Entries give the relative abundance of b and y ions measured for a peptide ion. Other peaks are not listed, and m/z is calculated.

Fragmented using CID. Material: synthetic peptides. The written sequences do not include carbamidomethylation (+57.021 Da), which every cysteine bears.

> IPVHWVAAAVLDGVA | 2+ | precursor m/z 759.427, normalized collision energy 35
(473.269, 0.020) b(9)²⁺
(474.256, 0.070) y(5)
(522.803, 0.070) b(10)²⁺
(573.324, 0.080) y(6)
(579.345, 0.040) b(11)²⁺
(604.825, 0.020) y(12)²⁺
(633.351, 0.020) b(5)
(636.859, 0.230) b(12)²⁺
(644.361, 0.170) y(7)
(654.359, 0.010) y(13)²⁺
(665.369, 1.000) b(13)²⁺
(702.885, 0.050) y(14)²⁺
(714.904, 0.970) b(14)²⁺
(715.398, 0.580) y(8)
(732.419, 0.090) b(6)
(786.436, 0.020) y(9)
(803.456, 0.040) b(7)
(874.493, 0.080) b(8)
(945.531, 0.120) b(9)
(1044.599, 0.210) b(10)
(1071.583, 0.020) y(11)
(1157.683, 0.070) b(11)
(1272.710, 0.030) b(12)
(1329.731, 0.030) b(13)

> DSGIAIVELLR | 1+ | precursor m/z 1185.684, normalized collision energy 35
(401.287, 0.030) y(3)
(444.209, 0.010) b(5)
(557.293, 0.020) b(6)
(742.482, 0.020) y(6)
(785.404, 0.030) b(8)
(813.519, 0.020) y(7)
(898.488, 0.030) b(9)
(983.625, 0.040) y(9)
(1070.657, 1.000) y(10)

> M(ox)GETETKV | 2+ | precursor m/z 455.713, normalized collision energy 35
(205.064, 0.400) b(2)
(238.639, 0.100) y(4)²⁺
(246.181, 0.400) y(2)
(334.107, 0.900) b(3)
(347.229, 1.000) y(3)
(353.685, 0.250) y(6)²⁺
(382.195, 0.600) y(7)²⁺
(397.173, 0.950) b(7)²⁺
(435.154, 0.250) b(4)
(476.271, 0.200) y(4)
(564.197, 0.350) b(5)
(577.319, 1.000) y(5)
(665.245, 0.450) b(6)
(706.362, 0.250) y(6)
(763.383, 0.300) y(7)
(793.340, 0.350) b(7)

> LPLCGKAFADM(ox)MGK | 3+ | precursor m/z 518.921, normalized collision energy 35
(211.144, 0.105) b(2)
(324.228, 0.026) b(3)
(408.175, 0.053) y(7)²⁺
(444.244, 0.079) b(8)²⁺
(479.763, 0.026) b(9)²⁺
(482.210, 0.316) y(4)
(484.259, 0.053) b(4)
(507.741, 0.053) y(9)²⁺
(536.252, 0.132) y(10)²⁺
(537.276, 0.105) b(10)²⁺
(597.237, 0.132) y(5)
(616.267, 0.395) y(11)²⁺
(668.274, 0.211) y(6)
(669.375, 0.132) b(6)
(672.809, 0.922) y(12)²⁺
(721.335, 1.000) y(13)²⁺
(740.412, 0.026) b(7)
(815.343, 0.053) y(7)
(886.380, 0.053) y(8)
(887.481, 0.026) b(8)

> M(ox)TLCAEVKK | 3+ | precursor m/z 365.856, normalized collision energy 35
(147.113, 0.250) y(1)
(187.642, 0.250) y(3)²⁺
(249.090, 0.125) b(2)
(275.208, 0.125) y(2)
(287.682, 0.375) y(5)²⁺
(374.276, 0.250) y(3)
(424.239, 1.000) y(7)²⁺
(474.763, 0.750) y(8)²⁺
(475.228, 0.375) b(8)²⁺
(503.319, 0.250) y(4)

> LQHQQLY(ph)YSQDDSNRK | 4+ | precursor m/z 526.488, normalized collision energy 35
(242.150, 0.040) b(2)
(245.452, 0.010) y(6)³⁺
(252.648, 0.120) y(4)²⁺
(254.137, 0.030) b(4)²⁺
(303.214, 0.020) y(2)
(310.162, 0.210) y(5)²⁺
(318.167, 0.050) b(5)²⁺
(367.675, 0.040) y(6)²⁺
(371.504, 0.030) y(9)³⁺
(374.709, 0.060) b(6)²⁺
(379.209, 0.130) b(3)
(417.257, 0.040) y(3)
(431.704, 0.050) y(7)²⁺
(452.514, 0.010) y(10)³⁺
(475.220, 0.290) y(8)²⁺
(490.208, 0.440) y(11)³⁺
(496.223, 0.090) b(7)²⁺
(504.289, 0.130) y(4)
(507.267, 0.080) b(4)
(556.752, 0.760) y(9)²⁺
(575.581, 0.060) y(13)³⁺
(577.755, 0.040) b(8)²⁺
(619.316, 0.080) y(5)
(621.271, 0.590) b(9)²⁺
(635.326, 0.150) b(5)
(652.946, 0.240) b(15)³⁺
(663.953, 0.060) y(15)³⁺
(678.267, 1.000) y(10)²⁺
(685.300, 0.030) b(10)²⁺
(734.343, 0.280) y(6)
(734.809, 0.130) y(11)²⁺
(742.814, 0.060) b(11)²⁺
(748.410, 0.050) b(6)
(800.327, 0.030) b(12)²⁺
(862.401, 0.020) y(7)
(862.867, 0.010) y(13)²⁺
(991.440, 0.040) b(7)
(1154.503, 0.020) b(8)

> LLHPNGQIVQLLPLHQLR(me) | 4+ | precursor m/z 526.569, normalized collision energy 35
(189.135, 0.040) y(1)
(215.642, 0.020) y(3)²⁺
(227.175, 0.050) b(2)
(284.172, 0.040) y(4)²⁺
(288.169, 0.020) b(5)²⁺
(297.524, 0.030) y(7)³⁺
(302.219, 0.030) y(2)
(316.679, 0.040) b(6)²⁺
(340.714, 0.070) y(5)²⁺
(364.234, 0.050) b(3)
(377.905, 0.080) y(9)³⁺
(380.709, 0.130) b(7)²⁺
(389.240, 0.290) y(6)²⁺
(410.928, 0.460) y(10)³⁺
(430.277, 0.130) y(3)
(437.251, 0.240) b(8)²⁺
(445.782, 0.370) y(7)²⁺
(448.622, 0.150) y(11)³⁺
(461.287, 0.090) b(4)
(486.785, 0.450) b(9)²⁺
(491.308, 0.180) y(12)³⁺
(502.324, 0.540) y(8)²⁺
(510.316, 0.230) y(13)³⁺
(548.330, 0.020) y(14)³⁺
(550.814, 0.200) b(10)²⁺
(558.667, 0.170) b(15)³⁺
(566.353, 0.600) y(9)²⁺
(567.336, 1.000) y(4)
(575.330, 0.040) b(5)
(580.681, 0.060) y(15)³⁺
(601.353, 0.060) b(16)³⁺
(607.356, 0.220) b(11)²⁺
(615.888, 0.460) y(10)²⁺
(626.367, 0.200) y(16)³⁺
(632.352, 0.010) b(6)
(639.047, 0.030) b(17)³⁺
(663.898, 0.240) b(12)²⁺
(672.430, 0.170) y(11)²⁺
(680.420, 0.030) y(5)
(712.425, 0.020) b(13)²⁺
(736.459, 0.020) y(12)²⁺
(760.410, 0.120) b(7)
(777.473, 0.040) y(6)
(837.496, 0.020) b(15)²⁺
(870.518, 0.010) y(15)²⁺
(873.494, 0.220) b(8)
(939.047, 0.030) y(16)²⁺
(972.562, 0.010) b(9)

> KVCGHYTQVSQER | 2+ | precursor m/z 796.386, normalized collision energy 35
(304.162, 0.038) y(2)
(388.201, 0.051) b(3)
(423.700, 0.013) b(7)²⁺
(432.220, 0.077) y(3)
(445.223, 0.064) b(4)
(519.252, 0.436) y(4)
(537.263, 0.013) b(9)²⁺
(574.278, 0.295) y(9)²⁺
(582.282, 0.308) b(5)
(602.789, 0.038) y(10)²⁺
(618.321, 0.269) y(5)
(644.809, 0.026) b(11)²⁺
(682.804, 0.846) y(11)²⁺
(709.330, 0.051) b(12)²⁺
(732.338, 1.000) y(12)²⁺
(745.345, 0.256) b(6)
(746.379, 0.423) y(6)
(846.393, 0.154) b(7)
(847.427, 0.795) y(7)
(974.451, 0.128) b(8)
(1010.490, 0.846) y(8)
(1073.520, 0.269) b(9)
(1147.549, 0.346) y(9)
(1160.552, 0.064) b(10)
(1204.571, 0.410) y(10)
(1288.610, 0.038) b(11)
(1364.601, 0.192) y(11)
(1417.653, 0.179) b(12)
(1463.670, 0.026) y(12)

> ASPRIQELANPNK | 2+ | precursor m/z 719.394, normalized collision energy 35
(261.156, 0.042) y(2)
(327.190, 0.032) b(6)²⁺
(358.208, 0.421) y(3)
(391.711, 0.021) b(7)²⁺
(393.211, 0.053) y(7)²⁺
(412.230, 0.053) b(4)
(448.253, 0.042) b(8)²⁺
(457.241, 0.053) y(8)²⁺
(472.251, 0.158) y(4)
(513.783, 0.021) y(9)²⁺
(525.314, 0.032) b(5)
(540.793, 0.074) b(10)²⁺
(543.289, 0.095) y(5)
(589.320, 0.063) b(11)²⁺
(591.833, 0.095) y(10)²⁺
(640.359, 0.126) y(11)²⁺
(646.341, 0.095) b(12)²⁺
(653.373, 0.158) b(6)
(656.373, 0.200) y(6)
(683.875, 0.147) y(12)²⁺
(782.416, 0.221) b(7)
(785.415, 0.042) y(7)
(895.500, 0.168) b(8)
(913.474, 0.021) y(8)
(966.537, 0.379) b(9)
(1026.558, 0.042) y(9)
(1080.580, 1.000) b(10)
(1291.675, 0.095) b(12)

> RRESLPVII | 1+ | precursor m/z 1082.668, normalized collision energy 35
(441.307, 0.010) y(4)
(442.252, 0.020) b(3)
(529.284, 0.160) b(4)
(641.423, 0.040) y(6)
(642.368, 1.000) b(5)
(838.489, 0.050) b(7)
(951.573, 0.410) b(8)

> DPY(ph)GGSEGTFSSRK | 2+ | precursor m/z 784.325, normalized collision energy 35
(477.278, 0.020) y(4)
(556.770, 0.020) y(11)²⁺
(624.346, 0.020) y(5)
(678.285, 0.170) y(12)²⁺
(711.272, 0.020) b(13)²⁺
(725.394, 0.010) y(6)
(726.811, 1.000) y(13)²⁺
(911.458, 0.020) y(8)
(998.490, 0.010) y(9)
(1055.512, 0.020) y(10)
(1091.372, 0.010) b(10)
(1112.533, 0.050) y(11)

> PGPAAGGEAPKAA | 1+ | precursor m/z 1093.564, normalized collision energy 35
(323.171, 0.040) b(4)
(386.240, 0.090) y(4)
(394.208, 0.120) b(5)
(451.230, 0.020) b(6)
(457.277, 0.040) y(5)
(508.251, 0.080) b(7)
(586.320, 0.020) y(6)
(637.294, 0.480) b(8)
(643.341, 0.070) y(7)
(700.362, 0.200) y(8)
(708.331, 1.000) b(9)
(771.400, 0.140) y(9)
(805.384, 0.060) b(10)
(842.437, 0.030) y(10)
(933.479, 0.430) b(11)
(939.489, 0.410) y(11)
(996.511, 0.120) y(12)
(1004.516, 0.620) b(12)

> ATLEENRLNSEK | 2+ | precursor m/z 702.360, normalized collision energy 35
(276.155, 0.071) y(2)
(286.176, 0.012) b(3)
(363.187, 0.298) y(3)
(373.711, 0.012) y(6)²⁺
(407.706, 0.012) b(7)²⁺
(415.219, 0.083) b(4)
(430.733, 0.071) y(7)²⁺
(477.230, 0.262) y(4)
(495.254, 0.131) y(8)²⁺
(521.270, 0.036) b(9)²⁺
(544.261, 0.048) b(5)
(559.775, 0.310) y(9)²⁺
(564.786, 0.060) b(10)²⁺
(590.314, 0.262) y(5)
(616.318, 1.000) y(10)²⁺
(629.307, 0.024) b(11)²⁺
(658.304, 0.131) b(6)
(666.841, 0.214) y(11)²⁺
(746.416, 0.131) y(6)
(814.405, 0.357) b(7)
(860.458, 0.548) y(7)
(927.489, 0.428) b(8)
(989.501, 0.464) y(8)
(1041.532, 0.619) b(9)
(1118.544, 0.357) y(9)
(1128.564, 0.274) b(10)
(1231.628, 0.155) y(10)
(1257.607, 0.762) b(11)